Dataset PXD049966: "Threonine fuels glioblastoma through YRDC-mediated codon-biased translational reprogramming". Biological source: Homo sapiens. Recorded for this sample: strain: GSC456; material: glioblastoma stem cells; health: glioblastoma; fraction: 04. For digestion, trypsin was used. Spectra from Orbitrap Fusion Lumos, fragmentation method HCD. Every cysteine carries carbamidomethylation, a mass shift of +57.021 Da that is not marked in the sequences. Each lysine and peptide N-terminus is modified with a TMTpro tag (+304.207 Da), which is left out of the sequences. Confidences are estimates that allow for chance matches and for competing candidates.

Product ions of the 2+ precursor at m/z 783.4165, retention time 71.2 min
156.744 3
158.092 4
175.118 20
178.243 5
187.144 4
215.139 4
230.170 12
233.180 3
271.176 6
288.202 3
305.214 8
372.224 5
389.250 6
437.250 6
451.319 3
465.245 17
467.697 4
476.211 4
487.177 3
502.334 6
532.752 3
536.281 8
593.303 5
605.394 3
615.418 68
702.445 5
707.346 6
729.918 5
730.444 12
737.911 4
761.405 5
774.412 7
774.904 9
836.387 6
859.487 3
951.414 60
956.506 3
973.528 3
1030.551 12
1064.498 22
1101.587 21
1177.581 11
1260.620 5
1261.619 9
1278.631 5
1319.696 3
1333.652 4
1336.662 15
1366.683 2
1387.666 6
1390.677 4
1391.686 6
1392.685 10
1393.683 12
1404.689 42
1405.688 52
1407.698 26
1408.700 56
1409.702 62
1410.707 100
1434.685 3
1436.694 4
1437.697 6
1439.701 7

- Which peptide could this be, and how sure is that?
  CAGNEDIITLR
Reliability: 0.99

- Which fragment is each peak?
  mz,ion
158.092,y1-NH3
175.118,y1
187.144,internal IT-CO
215.139,internal IT
271.176,y2-NH3
288.202,y2
305.214,whole tag
372.224,y3-NH3
389.250,y3
437.250,a1
465.245,b1
502.334,y4
536.281,b2
593.303,b3
615.418,y5
707.346,b4
730.444,y6
774.412,precursor-H2O++
774.904,precursor-NH3++
836.387,b5
859.487,y7
951.414,b6
956.506,y8-NH3
973.528,y8
1030.551,y9
1064.498,b7
1101.587,y10
1177.581,b8
1260.620,b9-H2O
1278.631,b9

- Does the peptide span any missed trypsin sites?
  Missed sites: 0.

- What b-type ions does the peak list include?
  b1, b2, b3, b4, b5, b6, b7, b8 and b9.

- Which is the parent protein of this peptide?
  Proliferating cell nuclear antigen (PCNA, P12004), residues 81 to 91.

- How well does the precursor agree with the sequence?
  The calculated value is m/z 783.4175, and the resulting error is -1.2 ppm.